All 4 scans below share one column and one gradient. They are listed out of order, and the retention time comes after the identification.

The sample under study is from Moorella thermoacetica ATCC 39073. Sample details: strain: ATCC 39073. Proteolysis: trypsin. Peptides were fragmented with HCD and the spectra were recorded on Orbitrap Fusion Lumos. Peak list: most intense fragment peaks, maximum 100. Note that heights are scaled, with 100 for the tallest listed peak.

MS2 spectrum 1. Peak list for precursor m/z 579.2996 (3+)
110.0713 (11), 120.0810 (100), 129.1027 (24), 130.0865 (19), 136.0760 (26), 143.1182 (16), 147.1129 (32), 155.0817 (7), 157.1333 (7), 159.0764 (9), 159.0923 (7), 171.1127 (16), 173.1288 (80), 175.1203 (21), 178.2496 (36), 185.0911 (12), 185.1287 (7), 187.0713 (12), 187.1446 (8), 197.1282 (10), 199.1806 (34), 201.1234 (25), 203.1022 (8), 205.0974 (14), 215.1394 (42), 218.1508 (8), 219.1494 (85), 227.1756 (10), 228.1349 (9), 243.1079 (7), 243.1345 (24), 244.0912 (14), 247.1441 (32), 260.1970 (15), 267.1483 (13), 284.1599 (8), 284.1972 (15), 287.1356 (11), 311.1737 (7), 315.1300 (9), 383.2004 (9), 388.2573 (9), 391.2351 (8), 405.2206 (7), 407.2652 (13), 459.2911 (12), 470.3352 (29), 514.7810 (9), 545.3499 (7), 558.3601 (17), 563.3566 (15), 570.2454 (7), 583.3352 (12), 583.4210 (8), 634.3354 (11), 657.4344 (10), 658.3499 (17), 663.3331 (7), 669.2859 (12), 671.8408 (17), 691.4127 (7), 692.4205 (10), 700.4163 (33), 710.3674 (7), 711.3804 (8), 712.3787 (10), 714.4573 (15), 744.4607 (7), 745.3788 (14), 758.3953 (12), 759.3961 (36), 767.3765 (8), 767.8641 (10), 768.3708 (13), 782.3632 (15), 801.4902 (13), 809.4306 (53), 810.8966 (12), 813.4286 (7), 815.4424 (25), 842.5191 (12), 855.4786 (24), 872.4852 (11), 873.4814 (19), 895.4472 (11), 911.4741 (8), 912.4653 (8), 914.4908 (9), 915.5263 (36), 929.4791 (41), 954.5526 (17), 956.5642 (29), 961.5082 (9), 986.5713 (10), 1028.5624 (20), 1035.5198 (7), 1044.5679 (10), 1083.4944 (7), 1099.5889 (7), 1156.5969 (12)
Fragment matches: 147.1129 (y1+ +K) | 260.1970 (y2+ +L) | 407.2652 (y3+ +F) | 563.3566 (y5+ +GV) | 700.4163 (y6+ +H) | 815.4424 (y7+ +N(+0.98)) | 929.4791 (y8+ +N) | 1028.5624 (y9+ +V) | 514.7810 (y9++) | 1099.5889 (y10+ +A) | 671.8408 (y13++ +GEG) | 745.3788 (y14++ +F) | 247.1441 (b2+ +VF) | 129.1027 (y1-H2O+) | 130.0865 (y1-NH3+) | 912.4653 (y8-NH3+) | 663.3331 (y13-NH3++) | 219.1494 (a2+) | 228.1349 (internal GAV) | 244.0912 (internal GEG) | 315.1300 (internal GEGA) | 110.0713 (imm. H) | 120.0810 (imm. F)
Match: VFFGEGAVNN(+0.98)HGVFLK [95%]
Elution time: 75.6 minutes

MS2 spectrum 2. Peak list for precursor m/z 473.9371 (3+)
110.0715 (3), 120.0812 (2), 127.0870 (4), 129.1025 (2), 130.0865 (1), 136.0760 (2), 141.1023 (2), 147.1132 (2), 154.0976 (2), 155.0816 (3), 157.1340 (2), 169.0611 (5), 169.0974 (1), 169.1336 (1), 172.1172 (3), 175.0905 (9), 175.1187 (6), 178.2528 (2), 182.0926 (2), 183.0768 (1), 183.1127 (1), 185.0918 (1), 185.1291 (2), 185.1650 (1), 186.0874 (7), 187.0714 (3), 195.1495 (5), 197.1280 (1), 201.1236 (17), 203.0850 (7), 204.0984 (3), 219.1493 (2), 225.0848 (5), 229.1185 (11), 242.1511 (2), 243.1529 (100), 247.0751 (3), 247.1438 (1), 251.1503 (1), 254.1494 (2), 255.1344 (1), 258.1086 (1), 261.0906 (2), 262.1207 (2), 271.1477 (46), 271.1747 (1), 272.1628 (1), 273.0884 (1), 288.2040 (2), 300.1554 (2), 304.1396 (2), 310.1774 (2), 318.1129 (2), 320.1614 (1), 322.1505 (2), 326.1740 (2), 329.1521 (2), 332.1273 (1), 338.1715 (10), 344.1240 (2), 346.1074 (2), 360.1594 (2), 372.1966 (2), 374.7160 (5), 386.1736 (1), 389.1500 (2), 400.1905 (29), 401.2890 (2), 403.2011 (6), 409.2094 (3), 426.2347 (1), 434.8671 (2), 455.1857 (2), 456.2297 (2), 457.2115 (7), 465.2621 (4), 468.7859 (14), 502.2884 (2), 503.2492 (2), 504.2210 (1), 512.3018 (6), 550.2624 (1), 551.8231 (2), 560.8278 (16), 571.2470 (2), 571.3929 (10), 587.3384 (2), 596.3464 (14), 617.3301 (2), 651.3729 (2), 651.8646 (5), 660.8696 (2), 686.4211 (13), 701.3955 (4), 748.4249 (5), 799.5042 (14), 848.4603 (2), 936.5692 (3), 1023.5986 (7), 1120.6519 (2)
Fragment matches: 175.1187 (y1+ +R) | 288.2040 (y2+ +L) | 401.2890 (y3+ +L) | 571.3929 (y5+ +GI) | 686.4211 (y6+ +D) | 799.5042 (y7+ +L) | 936.5692 (y8+ +H) | 468.7859 (y8++) | 1023.5986 (y9+ +S) | 512.3018 (y9++) | 1120.6519 (y10+ +P) | 560.8278 (y10++) | 596.3464 (y11++ +A) | 660.8696 (y12++ +E) | 229.1185 (b2+ +VE) | 300.1554 (b3+ +A) | 271.1747 (y2-NH3+) | 551.8231 (y10-H2O++) | 587.3384 (y11-H2O++) | 651.8646 (y12-H2O++) | 201.1236 (a2+) | 272.1628 (a3+) | 304.1396 (internal PSH-H2O) | 322.1505 (internal PSH) | 550.2624 (internal PSHLD) | 110.0715 (imm. H)
Match: VEAPSHLDGILLR [99%]
Elution time: 59.3 minutes

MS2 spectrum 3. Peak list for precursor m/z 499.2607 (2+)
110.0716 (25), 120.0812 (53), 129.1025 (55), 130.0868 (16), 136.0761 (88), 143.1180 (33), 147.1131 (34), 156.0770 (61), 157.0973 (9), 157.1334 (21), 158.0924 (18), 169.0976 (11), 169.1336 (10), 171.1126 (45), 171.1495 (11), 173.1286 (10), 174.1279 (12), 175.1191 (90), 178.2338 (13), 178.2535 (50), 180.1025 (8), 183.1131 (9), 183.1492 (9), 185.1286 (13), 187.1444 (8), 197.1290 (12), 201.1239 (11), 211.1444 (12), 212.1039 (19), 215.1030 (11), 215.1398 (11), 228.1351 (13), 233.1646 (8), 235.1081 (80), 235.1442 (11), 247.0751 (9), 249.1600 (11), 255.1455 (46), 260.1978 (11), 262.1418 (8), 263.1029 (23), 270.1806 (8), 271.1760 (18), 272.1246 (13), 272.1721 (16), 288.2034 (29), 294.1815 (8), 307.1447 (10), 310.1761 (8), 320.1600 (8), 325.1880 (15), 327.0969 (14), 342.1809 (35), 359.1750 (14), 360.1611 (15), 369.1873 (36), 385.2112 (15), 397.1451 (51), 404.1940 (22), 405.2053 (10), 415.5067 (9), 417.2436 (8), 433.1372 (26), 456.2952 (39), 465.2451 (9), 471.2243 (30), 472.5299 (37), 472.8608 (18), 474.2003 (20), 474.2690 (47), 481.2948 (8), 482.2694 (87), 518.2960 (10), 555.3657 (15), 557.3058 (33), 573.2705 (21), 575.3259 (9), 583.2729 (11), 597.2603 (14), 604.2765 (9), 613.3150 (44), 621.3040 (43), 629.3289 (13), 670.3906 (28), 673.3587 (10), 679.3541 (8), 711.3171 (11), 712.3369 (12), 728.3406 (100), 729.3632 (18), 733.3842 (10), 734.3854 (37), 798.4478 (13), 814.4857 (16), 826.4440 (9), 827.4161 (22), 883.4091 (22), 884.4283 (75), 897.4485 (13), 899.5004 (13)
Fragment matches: 156.0770 (y1+ +H) | 255.1455 (y2+ +V) | 369.1873 (y3+ +N) | 482.2694 (y4+ +L) | 613.3150 (y5+ +M) | 728.3406 (y6+ +D) | 827.4161 (y7+ +V) | 884.4283 (y8+ +G) | 171.1126 (b2+ +LG) | 270.1806 (b3+ +V) | 385.2112 (b4+ +D) | 629.3289 (b6+ +ML) | 465.2451 (y4-NH3+) | 711.3171 (y6-NH3+) | 405.2053 (y7-H2O++) | 143.1180 (a2+) | 272.1246 (internal GVD) | 359.1750 (internal MLN) | 360.1611 (internal DML) | 474.2003 (internal DMLN) | 110.0716 (imm. H)
Match: LGVDMLNVH [99%]
Elution time: 66.0 minutes

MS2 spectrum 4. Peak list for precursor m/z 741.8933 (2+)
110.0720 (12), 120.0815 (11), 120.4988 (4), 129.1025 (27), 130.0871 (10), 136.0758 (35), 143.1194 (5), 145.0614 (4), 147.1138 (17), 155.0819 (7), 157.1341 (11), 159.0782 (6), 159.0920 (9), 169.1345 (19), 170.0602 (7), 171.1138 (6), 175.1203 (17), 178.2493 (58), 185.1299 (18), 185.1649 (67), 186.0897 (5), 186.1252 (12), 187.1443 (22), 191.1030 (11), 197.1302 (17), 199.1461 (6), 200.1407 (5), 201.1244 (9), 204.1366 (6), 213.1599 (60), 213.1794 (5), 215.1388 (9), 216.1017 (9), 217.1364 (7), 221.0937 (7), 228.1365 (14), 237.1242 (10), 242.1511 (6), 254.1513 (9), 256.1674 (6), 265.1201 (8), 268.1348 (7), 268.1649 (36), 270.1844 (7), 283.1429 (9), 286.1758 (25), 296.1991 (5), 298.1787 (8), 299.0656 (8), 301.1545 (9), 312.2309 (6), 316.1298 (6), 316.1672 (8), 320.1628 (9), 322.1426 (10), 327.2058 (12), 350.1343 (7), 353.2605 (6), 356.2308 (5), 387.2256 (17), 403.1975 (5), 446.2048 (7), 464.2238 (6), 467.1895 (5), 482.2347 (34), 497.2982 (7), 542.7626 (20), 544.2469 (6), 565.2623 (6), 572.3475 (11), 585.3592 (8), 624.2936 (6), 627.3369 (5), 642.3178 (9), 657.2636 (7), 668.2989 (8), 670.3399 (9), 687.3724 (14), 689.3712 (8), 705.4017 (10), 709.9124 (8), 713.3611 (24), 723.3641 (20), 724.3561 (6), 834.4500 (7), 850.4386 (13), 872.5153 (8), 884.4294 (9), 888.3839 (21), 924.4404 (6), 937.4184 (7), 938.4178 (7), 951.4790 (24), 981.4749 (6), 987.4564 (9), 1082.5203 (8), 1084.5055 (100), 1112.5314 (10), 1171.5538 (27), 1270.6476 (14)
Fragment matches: 191.1030 (y2+ +TA) | 387.2256 (y4+ +PV) | 572.3475 (y6+ +GK) | 687.3724 (y7+ +D) | 850.4386 (y8+ +Y) | 951.4790 (y9+ +T) | 1171.5538 (y11+ +GY) | 1270.6476 (y12+ +V) | 213.1599 (b2+ +IV) | 312.2309 (b3+ +V) | 670.3399 (y7-NH3+) | 185.1649 (a2+) | 256.1674 (internal VVG) | 298.1787 (internal PVT) | 301.1545 (internal DGK) | 320.1628 (internal VGY) | 322.1426 (internal GYT) | 136.0758 (imm. Y)
Match: IVVGYTYDGKPVTA [99%]
Elution time: 64.8 minutes